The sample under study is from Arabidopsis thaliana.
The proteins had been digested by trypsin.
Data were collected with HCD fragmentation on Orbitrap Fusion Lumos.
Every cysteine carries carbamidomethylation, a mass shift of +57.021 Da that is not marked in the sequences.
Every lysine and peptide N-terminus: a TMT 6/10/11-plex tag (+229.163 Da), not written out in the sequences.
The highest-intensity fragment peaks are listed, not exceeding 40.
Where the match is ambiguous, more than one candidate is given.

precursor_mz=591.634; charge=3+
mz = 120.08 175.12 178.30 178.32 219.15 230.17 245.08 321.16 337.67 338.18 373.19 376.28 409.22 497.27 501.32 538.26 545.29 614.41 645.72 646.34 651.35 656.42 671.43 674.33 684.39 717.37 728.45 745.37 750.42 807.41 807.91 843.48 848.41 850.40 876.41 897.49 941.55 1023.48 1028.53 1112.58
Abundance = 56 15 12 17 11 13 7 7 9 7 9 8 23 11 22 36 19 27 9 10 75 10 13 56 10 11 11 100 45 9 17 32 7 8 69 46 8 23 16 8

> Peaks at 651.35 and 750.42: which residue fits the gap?
The separation is 99.07, consistent with valine (V) at residue mass 99.07.

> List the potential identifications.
{"NSNEAMFVIEAYR": 0.99}

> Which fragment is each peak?
120.08 imm. F
175.12 y1
230.17 tag ion
321.16 y2-NH3
338.18 y2
409.22 y3
538.26 y4
545.29 b3
646.34 a4
651.35 y5
674.33 b4
717.37 a5
745.37 b5
750.42 y6
848.41 a6
876.41 b6
897.49 y7
1023.48 b7
1028.53 y8

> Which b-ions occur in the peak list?
b3, b4, b5, b6 and b7.

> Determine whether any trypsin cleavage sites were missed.
There are none.